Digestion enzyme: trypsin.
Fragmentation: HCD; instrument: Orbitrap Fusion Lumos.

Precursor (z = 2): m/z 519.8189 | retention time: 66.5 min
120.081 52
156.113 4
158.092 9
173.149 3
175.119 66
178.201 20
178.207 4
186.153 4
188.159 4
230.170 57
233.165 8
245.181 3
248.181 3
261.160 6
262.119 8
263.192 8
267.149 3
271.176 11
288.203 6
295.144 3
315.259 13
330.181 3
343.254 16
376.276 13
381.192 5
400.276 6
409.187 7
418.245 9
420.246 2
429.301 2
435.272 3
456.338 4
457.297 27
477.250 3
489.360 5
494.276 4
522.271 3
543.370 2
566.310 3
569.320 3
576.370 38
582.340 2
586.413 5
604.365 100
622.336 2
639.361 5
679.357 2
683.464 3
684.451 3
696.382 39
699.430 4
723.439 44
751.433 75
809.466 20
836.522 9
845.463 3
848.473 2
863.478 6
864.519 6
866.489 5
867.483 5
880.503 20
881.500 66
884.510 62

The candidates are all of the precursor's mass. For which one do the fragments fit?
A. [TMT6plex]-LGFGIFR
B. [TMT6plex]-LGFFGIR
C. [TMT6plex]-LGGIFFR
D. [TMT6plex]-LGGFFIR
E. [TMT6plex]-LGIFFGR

D ([TMT6plex]-LGGFFIR). Count of matched b and y ions: 8 for A, 8 for B, 8 for C, 12 for D and 6 for E.

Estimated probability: 99%
Fragment ions: y1 = 175.119; y2 = 288.203; y3 = 435.272; y4 = 582.340; y5 = 639.361; y6 = 696.382; b1 = 343.254; b2 = 400.276; b3 = 457.297; b4 = 604.365; b5 = 751.433; b6 = 864.519; y1-NH3 = 158.092; y2-NH3 = 271.176; y3-NH3 = 418.245; y5-NH3 = 622.336; y6-NH3 = 679.357; a1 = 315.259; a3 = 429.301; a4 = 576.370; a5 = 723.439; a6 = 836.522; int FI-CO = 233.165; int FI = 261.160; int GGF = 262.119; int FF-CO = 267.149; int FF = 295.144; int GGFF = 409.187; F immonium = 120.081; tag ion = 230.170